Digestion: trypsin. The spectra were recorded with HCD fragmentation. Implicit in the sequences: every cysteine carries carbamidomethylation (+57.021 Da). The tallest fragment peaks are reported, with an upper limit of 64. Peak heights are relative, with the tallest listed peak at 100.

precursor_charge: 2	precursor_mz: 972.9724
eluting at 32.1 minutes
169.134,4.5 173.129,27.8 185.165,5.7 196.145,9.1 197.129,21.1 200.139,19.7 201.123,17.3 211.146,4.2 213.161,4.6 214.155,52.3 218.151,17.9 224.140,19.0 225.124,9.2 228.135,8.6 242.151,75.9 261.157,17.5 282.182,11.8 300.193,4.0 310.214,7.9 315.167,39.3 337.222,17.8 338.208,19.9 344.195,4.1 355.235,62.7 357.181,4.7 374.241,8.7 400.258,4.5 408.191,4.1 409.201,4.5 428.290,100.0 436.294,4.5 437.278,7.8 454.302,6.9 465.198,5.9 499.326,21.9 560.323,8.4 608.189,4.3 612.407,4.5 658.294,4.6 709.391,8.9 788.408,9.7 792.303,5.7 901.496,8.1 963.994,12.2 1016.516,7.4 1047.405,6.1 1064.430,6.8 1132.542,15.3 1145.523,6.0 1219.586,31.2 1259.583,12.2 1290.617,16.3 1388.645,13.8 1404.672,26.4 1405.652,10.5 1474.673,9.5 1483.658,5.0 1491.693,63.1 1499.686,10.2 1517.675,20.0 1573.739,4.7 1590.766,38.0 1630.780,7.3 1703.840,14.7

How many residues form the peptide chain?
The peptide is 16 residues long.

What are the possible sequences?
SINIEENEDINNWINK (confidence 99%)

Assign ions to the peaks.
173.13 = a2 | 201.12 = b2 | 261.16 = y2 | 315.17 = b3 | 374.24 = y3 | 560.32 = y4 | 788.41 = y6 | 901.50 = y7 | 1016.52 = y8 | 1388.65 = y11 | 1499.69 = y12-H2O | 1517.68 = y12 | 1630.78 = y13

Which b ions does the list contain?
b2 and b3.